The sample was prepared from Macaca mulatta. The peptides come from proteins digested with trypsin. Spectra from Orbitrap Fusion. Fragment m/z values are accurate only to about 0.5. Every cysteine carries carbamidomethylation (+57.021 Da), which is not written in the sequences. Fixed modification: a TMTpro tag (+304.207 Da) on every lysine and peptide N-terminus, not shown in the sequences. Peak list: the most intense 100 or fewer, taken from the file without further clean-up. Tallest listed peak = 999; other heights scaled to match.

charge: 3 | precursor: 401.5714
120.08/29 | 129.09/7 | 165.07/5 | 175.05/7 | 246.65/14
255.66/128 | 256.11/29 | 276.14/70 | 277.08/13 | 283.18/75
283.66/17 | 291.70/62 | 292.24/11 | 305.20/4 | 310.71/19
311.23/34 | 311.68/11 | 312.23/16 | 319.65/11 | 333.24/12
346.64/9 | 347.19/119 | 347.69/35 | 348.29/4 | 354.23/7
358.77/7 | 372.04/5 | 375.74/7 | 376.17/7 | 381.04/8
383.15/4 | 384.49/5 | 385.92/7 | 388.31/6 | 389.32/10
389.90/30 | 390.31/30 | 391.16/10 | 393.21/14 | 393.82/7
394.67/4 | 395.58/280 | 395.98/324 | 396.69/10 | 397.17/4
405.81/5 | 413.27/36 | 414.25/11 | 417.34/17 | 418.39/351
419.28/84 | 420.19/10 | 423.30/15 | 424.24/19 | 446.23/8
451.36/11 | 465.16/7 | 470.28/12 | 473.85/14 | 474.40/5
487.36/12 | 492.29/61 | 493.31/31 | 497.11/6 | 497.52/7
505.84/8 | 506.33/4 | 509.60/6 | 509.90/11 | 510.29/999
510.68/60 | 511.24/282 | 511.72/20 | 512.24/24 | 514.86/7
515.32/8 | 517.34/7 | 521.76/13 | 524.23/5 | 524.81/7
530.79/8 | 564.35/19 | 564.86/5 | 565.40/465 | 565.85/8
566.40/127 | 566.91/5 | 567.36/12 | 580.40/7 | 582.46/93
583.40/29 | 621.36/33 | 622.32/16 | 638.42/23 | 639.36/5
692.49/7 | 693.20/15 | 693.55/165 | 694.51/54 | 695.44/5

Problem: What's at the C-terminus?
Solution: Arginine (R).

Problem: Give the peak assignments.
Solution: 413.27 = y3, 510.29 = y4, 255.66 = y4^2, 638.42 = y5, 418.39 = b1, 565.40 = b2, 693.55 = b3, 347.19 = b3^2, 492.29 = y4-18, 621.36 = y5-17, 390.31 = a1, 120.08 = imm(F), 414.25 = y3+i, 419.28 = b1+i, 622.32 = y5-17+i, 639.36 = y5+i, 694.51 = b3+i

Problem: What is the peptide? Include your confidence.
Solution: LFQPTHR (confidence 99%)

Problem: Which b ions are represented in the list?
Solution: b1, b2 and b3.